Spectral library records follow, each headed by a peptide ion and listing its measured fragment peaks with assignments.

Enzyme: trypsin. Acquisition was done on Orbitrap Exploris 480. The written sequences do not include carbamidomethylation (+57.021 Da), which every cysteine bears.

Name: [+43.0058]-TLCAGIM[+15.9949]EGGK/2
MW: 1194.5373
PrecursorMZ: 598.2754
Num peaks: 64
120.081 12
129.102 12 y1-H2O
131.118 9
133.043 41 immonium C(cam)
136.076 12
145.061 14 b1
147.113 8 y1
158.093 5
175.119 18
185.091 9
187.144 48
189.086 6
203.085 10
215.139 13
226.750 23
226.781 8
232.076 9
232.141 8
240.135 32 b2-H2O
246.126 6
254.150 5
258.144 5 b2
259.123 8
262.152 13
274.123 10
275.171 9
282.107 6
284.159 5
289.095 6 int(CAG)
300.119 14
312.118 10
313.182 12
317.176 13
321.177 9
327.167 18
372.187 6 y4-H2O
390.200 16 y4
398.202 6
407.152 12
418.175 5 b3
448.227 8
473.233 10 y5-CH4SO
498.201 5
521.305 15
526.257 8 y10++
537.234 27 y5
546.233 5 b5
611.279 10
643.343 37 y7-CH4SO
650.316 17 y6
698.311 44
707.340 75 y7
714.378 35 y8-CH4SO
778.376 72 y8
874.407 43 y9-CH4SO
896.389 15
938.407 100 y9
1007.430 8
1013.397 8
1037.411 6
1051.499 5 y10
1098.456 14
1099.433 14
1179.457 19
Posterior probability: 0.90

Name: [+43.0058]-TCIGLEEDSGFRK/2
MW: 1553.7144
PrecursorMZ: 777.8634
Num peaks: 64
129.102 12 y1-H2O
133.043 18 immonium C(cam)
136.076 13
147.113 8 y1
204.134 9
226.766 9
246.127 9 int(CI-CO)
259.165 4
262.085 9
274.122 4 int(CI)
287.080 27 b2-H2O
305.091 12 b2
327.165 7
331.143 5 int(CIG)
336.167 6
337.149 7
344.105 4
354.177 7
367.197 8
372.101 10
382.172 9
418.171 4 b3
475.195 11 b4
496.208 6
574.293 4
575.297 12
594.336 14 y5
609.299 9
634.147 5
636.155 6
662.147 5
664.148 7
668.142 5
701.252 7
705.185 4
709.363 5 y6
715.398 5
741.418 4
802.285 6
814.264 5
838.402 16 y7
938.203 5
946.429 45
967.447 30 y8
995.245 6
1006.221 5
1008.230 8
1009.459 6
1080.530 15 y9
1099.219 4
1119.542 6 y10-H2O
1137.553 100 y10
1242.636 10
1250.642 20 y11
1260.300 7
1351.310 8
1356.381 4
1369.330 7
1410.665 11 y12
1445.426 6
1447.412 5
1464.427 6
1511.720 9
1537.676 6
Posterior probability: 0.90